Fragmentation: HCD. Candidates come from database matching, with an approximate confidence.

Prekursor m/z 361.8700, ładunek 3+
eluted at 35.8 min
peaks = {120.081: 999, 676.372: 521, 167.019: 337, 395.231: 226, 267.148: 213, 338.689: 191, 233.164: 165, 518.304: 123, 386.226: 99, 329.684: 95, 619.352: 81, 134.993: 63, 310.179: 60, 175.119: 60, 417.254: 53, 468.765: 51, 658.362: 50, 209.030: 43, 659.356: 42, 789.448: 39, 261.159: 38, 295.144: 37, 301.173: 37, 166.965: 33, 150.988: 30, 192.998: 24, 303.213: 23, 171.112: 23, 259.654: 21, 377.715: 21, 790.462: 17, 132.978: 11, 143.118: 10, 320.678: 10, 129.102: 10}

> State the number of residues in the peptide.
Residues: 9.

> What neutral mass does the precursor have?
The neutral mass is 1082.588 Da, from (m/z − 1.00728) × 3.

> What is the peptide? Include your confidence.
* FFLGTTNKR (confident, 99%)

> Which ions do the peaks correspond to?
- y1+, 175.119
- y2+, 303.213
- y3+, 417.254
- y4+, 518.304
- y4++, 259.654
- y5+, 619.352
- y5++, 310.179
- y6+, 676.372
- y6++, 338.689
- y7+, 789.448
- y7++, 395.231
- y8++, 468.765
- b2+, 295.144
- y5-H2O++, 301.173
- y6-H2O+, 658.362
- y6-H2O++, 329.684
- y7-H2O++, 386.226
- a2+, 267.148
- int(LG-CO), 143.118
- int(LG), 171.112
- int(FL-CO), 233.164
- int(FL), 261.159
- imm F, 120.081

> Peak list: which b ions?
b2.

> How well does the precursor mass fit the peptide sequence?
theoretical_mz=361.8697; error=+0.8 ppm.

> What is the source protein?
Armadillo repeat-containing protein 1 (ARMC1, Q9NVT9), residues 133 to 141.